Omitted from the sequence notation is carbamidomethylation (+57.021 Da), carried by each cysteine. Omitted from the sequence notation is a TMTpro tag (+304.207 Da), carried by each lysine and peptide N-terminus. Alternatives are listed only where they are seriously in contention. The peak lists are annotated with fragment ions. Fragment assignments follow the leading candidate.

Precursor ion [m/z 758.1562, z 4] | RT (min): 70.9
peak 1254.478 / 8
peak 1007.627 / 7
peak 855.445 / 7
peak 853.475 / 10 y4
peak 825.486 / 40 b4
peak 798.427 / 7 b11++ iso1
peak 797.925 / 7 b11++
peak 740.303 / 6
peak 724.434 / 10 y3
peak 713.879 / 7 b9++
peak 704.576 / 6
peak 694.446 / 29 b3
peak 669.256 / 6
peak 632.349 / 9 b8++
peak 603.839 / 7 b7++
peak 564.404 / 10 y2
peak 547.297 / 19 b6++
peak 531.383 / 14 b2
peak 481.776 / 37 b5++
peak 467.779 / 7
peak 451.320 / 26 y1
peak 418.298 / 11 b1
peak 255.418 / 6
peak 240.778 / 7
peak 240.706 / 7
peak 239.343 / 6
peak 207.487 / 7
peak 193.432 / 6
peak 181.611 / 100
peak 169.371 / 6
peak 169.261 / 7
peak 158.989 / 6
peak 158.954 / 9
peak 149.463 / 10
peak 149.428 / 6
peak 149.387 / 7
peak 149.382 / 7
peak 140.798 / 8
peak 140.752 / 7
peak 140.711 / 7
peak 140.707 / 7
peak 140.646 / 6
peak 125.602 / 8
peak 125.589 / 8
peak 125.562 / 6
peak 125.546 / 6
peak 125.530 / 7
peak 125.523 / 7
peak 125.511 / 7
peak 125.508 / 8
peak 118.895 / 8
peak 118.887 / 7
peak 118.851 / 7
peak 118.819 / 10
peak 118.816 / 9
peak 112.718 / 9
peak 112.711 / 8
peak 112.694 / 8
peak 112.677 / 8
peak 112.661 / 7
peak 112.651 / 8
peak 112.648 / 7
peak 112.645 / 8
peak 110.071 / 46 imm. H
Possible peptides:
1. LLYMHMLGYPAHFGQLECLK, 99%
Chemical formula: C128[13C]14H219N29[15N]4O33S3
Calculated monoisotopic mass: 3028.5986 Da
Share of listed intensity explained: 40%
Backbone bonds with an ion: 14 of 19
Order not fixed by the main ion series: P10-A11, H12-L16

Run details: Sample: Homo sapiens. Experimental condition: material: Merkel cell carcinoma cells. Digest: trypsin. How were the spectra acquired? On Orbitrap Eclipse, using HCD.